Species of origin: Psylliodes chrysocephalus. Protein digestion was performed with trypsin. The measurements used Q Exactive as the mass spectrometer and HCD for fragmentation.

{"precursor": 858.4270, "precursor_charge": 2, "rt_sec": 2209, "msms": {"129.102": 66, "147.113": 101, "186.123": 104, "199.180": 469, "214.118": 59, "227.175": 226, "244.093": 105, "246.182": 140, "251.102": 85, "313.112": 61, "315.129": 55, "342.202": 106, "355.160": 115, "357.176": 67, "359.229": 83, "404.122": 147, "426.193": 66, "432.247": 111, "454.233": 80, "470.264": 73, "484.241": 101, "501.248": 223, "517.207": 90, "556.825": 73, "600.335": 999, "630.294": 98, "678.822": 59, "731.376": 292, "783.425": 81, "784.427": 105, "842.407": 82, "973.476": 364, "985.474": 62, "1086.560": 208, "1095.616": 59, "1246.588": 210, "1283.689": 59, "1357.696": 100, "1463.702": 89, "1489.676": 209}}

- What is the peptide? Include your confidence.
  - IIDQC[Carbamidomethyl]LNQMPAGEVK [very strong]

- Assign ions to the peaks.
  {"129.102": "y1-H2O", "147.113": "y1", "199.180": "a2", "227.175": "b2", "244.093": "int. DQ", "246.182": "y2", "342.202": "b3", "355.160": "int. PAGE", "357.176": "int. IDQ", "404.122": "int. DQC[Carbamidomethyl]", "432.247": "y4", "454.233": "int. PAGEV", "470.264": "b4", "517.207": "int. IDQC[Carbamidomethyl]", "600.335": "y6", "630.294": "b5", "678.822": "y12-H2O²⁺", "731.376": "y7", "842.407": "y8-NH3", "973.476": "y9", "985.474": "b8", "1086.560": "y10", "1246.588": "y11", "1489.676": "y13"}

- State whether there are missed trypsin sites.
  None were missed.

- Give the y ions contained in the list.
  y1, y2, y4, y6, y7, y9, y10, y11 and y13.